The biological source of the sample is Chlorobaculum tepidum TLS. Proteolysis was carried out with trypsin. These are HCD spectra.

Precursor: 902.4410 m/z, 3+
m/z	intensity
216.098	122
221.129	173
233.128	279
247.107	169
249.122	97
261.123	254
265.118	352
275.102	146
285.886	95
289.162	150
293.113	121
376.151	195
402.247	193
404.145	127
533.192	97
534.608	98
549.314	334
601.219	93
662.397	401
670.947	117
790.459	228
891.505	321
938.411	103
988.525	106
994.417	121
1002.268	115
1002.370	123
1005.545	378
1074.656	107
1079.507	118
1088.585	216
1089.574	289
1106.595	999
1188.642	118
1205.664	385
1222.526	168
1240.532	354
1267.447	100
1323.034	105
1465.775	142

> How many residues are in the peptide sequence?
Number of residues: 22.

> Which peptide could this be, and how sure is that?
EYEEFDKAIDPYVTNTQLFLNR, 99%

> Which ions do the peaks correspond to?
internal TN 216.098, internal PY-CO 233.128, internal PY 261.123, a2 265.118, b2-H2O 275.102, y2 289.162, b2 293.113, internal DPY 376.151, y3 402.247, b3-H2O 404.145, b4-H2O 533.192, y4 549.314, y5 662.397, y6 790.459, y7 891.505, y8-NH3 988.525, b8-H2O 994.417, y8 1005.545, y9-H2O 1088.585, y9-NH3 1089.574, y9 1106.595, y10-NH3 1188.642, y10 1205.664, b10-H2O 1222.526, b10 1240.532, y12 1465.775

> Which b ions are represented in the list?
b2 and b10.

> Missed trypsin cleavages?
1 in total, after K7.